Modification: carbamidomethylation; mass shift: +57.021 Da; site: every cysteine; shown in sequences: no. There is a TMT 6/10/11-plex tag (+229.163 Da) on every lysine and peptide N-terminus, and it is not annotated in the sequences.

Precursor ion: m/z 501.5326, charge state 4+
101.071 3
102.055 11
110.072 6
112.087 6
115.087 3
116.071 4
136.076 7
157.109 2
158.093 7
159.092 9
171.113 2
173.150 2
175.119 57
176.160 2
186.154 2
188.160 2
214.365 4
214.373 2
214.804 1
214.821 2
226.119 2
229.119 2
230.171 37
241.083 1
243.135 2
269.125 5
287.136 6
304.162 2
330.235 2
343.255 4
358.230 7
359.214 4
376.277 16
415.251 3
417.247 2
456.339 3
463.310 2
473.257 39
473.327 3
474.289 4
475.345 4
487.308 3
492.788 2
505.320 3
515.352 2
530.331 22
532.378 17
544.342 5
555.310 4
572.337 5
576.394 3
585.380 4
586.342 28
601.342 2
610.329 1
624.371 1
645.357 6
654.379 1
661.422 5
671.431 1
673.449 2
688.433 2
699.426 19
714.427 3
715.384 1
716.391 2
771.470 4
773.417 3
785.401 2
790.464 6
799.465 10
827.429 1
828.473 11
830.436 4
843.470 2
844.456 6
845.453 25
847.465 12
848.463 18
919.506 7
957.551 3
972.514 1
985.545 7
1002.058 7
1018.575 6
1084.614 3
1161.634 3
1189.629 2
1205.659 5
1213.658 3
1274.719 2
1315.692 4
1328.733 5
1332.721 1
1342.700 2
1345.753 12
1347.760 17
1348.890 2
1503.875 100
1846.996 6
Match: RGEVQWVEEEKR (secure)
Modified residues: only the fixed ones
Monoisotopic mass: 2002.1002 Da
Mass error: +0.6 ppm
Intensity explained: 32%
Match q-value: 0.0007
Protein match: Kinesin-like protein KIF16B (KIF16B, Q96L93)
Species: Homo sapiens
Ion assignments: 101.071 -> imm(Q), 102.055 -> imm(E), 112.087 -> imm(R-NH3), 157.109 -> y1-H2O, 158.093 -> y1-NH3, 159.092 -> imm(W), 175.119 -> y1, 230.171 -> intact tag, 515.352 -> y2-NH3, 532.378 -> y2, 544.342 -> a3, 555.310 -> b3-NH3, 572.337 -> b3, 654.379 -> b4-NH3, 661.422 -> y3, 716.391 -> y9++, 771.470 -> a5, 790.464 -> y4, 799.465 -> b5, 919.506 -> y5, 957.551 -> a6, 985.545 -> b6, 1002.058 -> parent++, 1018.575 -> y6, 1084.614 -> b7, 1213.658 -> b8, 1315.692 -> y8-NH3, 1332.721 -> y8, 1342.700 -> b9

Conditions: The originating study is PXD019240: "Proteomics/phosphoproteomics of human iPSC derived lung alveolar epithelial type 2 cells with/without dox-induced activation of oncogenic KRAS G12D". Organism(s): Homo sapiens. Recorded for this sample: strain: iPSC line with NKX2-1 GFP and SFTPC tdTomato reporters; material: iPSC-derived alveolar epithelial type 2 cells; genotype: doxycycline-inducible KRAS G12D in AAVS1; extract: whole proteome; tmt mix: doxycycline vs vehicle. Protein digestion was performed with trypsin. For these measurements the instrument was Q Exactive HF-X. Fragment peaks have been charge-reduced to 1+ wherever their charge could be determined.